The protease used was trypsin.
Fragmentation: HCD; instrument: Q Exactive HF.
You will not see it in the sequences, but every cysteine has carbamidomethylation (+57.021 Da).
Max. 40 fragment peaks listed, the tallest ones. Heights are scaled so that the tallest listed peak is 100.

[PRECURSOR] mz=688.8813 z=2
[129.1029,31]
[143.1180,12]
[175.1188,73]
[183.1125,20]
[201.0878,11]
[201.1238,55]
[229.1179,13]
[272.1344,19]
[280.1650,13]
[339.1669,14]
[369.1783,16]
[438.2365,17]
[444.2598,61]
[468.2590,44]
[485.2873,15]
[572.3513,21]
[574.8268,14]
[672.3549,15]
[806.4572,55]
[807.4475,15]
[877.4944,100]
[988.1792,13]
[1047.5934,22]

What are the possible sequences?
* EVTGIASFKPATR: 99%

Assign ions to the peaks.
175.1188 is y1, 201.1238 is a2, 229.1179 is b2, 369.1783 is b4-H2O, 444.2598 is y4, 572.3513 is y5, 574.8268 is y11^2+, 806.4572 is y7, 877.4944 is y8, 1047.5934 is y10

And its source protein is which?
Acyl-coenzyme A oxidase 4, peroxisomal (ACX4, Q96329), residues 421 to 433; number of other genes with the same peptide: 3.

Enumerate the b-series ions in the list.
b2.